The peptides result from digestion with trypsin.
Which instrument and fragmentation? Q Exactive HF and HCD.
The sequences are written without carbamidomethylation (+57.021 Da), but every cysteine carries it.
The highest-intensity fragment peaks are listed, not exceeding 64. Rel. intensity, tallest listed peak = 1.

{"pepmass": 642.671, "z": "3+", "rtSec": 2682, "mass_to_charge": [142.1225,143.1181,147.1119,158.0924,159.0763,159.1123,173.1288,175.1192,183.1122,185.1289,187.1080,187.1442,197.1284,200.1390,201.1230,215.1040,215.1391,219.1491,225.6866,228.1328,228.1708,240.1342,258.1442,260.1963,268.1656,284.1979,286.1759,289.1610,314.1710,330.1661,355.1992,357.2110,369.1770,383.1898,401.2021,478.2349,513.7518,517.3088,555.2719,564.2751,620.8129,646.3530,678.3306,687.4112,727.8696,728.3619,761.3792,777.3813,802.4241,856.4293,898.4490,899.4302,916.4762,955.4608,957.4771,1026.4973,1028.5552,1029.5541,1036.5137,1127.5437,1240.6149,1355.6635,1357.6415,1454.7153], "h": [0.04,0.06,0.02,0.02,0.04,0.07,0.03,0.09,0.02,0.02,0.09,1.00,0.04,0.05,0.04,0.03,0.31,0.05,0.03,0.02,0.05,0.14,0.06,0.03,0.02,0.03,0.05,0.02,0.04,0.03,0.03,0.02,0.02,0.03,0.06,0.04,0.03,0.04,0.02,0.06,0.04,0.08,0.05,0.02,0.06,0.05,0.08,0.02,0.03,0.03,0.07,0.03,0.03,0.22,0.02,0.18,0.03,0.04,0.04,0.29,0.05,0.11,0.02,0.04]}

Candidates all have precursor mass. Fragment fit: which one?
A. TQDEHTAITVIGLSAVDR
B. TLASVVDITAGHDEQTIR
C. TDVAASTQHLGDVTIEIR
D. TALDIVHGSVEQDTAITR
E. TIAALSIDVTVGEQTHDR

Choice B (TLASVVDITAGHDEQTIR). b and y ions matched in the spectrum: 1 for A, 20 for B, 1 for C, 3 for D and 5 for E.

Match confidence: secure
Marked peaks: {"y1": 175.1192, "y4": 517.3088, "y5": 646.3530, "y6": 761.3792, "y8": 955.4608, "y8^2": 478.2349, "y9": 1026.4973, "y9^2": 513.7518, "y10": 1127.5437, "y10^2": 564.2751, "y11": 1240.6149, "y11^2": 620.8129, "y12": 1355.6635, "y12^2": 678.3306, "y13": 1454.7153, "y13^2": 727.8696, "y16^2": 856.4293, "b2": 215.1391, "b3": 286.1759, "b11": 1028.5552, "y1-NH3": 158.0924, "y10-H2O^2": 555.2719, "b2-H2O": 197.1284, "b3-H2O": 268.1656, "b4-H2O": 355.1992, "a2": 187.1442, "AS internal": 159.0763, "SV-CO internal": 159.1123, "LA internal": 185.1289, "SV internal": 187.1080, "VD internal": 215.1040, "ASV-H2O internal": 240.1342, "ASV internal": 258.1442, "VVD internal": 314.1710, "DIT internal": 330.1661, "ASVV internal": 357.2110, "SVVD internal": 401.2021, "b11 iso1": 1029.5541}